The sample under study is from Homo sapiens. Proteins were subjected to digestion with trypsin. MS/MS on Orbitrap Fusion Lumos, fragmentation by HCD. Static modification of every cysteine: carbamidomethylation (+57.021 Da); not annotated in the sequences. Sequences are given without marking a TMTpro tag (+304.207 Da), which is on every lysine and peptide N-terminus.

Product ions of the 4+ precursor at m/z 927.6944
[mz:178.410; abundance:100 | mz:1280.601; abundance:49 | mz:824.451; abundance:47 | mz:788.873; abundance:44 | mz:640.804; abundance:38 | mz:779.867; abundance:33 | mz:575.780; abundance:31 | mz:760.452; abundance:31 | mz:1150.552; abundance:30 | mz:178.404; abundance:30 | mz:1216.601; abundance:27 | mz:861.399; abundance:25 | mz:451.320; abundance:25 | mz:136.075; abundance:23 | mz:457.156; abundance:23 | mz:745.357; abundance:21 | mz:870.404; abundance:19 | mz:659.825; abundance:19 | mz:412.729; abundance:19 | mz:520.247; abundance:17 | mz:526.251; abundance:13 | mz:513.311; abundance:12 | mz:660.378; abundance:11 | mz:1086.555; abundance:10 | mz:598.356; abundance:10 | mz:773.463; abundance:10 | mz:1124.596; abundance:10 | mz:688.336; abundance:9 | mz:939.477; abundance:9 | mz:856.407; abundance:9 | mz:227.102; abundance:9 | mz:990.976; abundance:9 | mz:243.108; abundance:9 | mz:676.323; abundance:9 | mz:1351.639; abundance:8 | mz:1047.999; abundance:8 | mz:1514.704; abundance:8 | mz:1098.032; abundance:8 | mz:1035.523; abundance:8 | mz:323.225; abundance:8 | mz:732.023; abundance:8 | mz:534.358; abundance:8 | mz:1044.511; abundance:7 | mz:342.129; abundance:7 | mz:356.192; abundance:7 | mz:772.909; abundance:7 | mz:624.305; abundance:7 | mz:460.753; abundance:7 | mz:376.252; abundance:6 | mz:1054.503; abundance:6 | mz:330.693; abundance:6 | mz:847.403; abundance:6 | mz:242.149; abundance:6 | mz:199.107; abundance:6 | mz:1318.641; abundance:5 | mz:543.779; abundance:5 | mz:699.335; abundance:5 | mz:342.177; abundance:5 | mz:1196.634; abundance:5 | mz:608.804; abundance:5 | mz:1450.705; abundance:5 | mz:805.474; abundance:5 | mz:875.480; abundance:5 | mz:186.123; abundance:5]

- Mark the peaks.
  imm. Y 136.075, int. PE-CO 199.107, int. PE 227.102, int. LQ 242.149, int. QN 243.108, b3^2 330.693, int. PED 342.129, int. QNV 342.177, int. LQN 356.192, b1 376.252, y4^2 412.729, y1 451.320, int. PEDD 457.156, b5^2 460.753, b2 513.311, y2-CH4SO 534.358, b7^2 575.780, y2 598.356, y8-CH4SO^2 608.804, b8^2 624.305, y8^2 640.804, b9^2 659.825, b3 660.378, y9^2 676.323, b10^2 688.336, b11^2 745.357, y4-CH4SO 760.452, b4 773.463, b12-H2O^2 779.867, b12^2 788.873, y4 824.451, b13-H2O^2 861.399, b13^2 870.404, y5-CH4SO 875.480, y5 939.477, b15^2 990.976, b6 1035.523, b16^2 1047.999, y6 1054.503, b7-CH4SO 1086.555, b7 1150.552, y8-CH4SO 1216.601, y8 1280.601, b9 1318.641, y9 1351.639, y10-CH4SO 1450.705, y10 1514.704

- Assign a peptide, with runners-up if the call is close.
  AHFIM(+15.99)DDPAGNSYLQNVYAPEDDPEM(+15.99)K [0.99]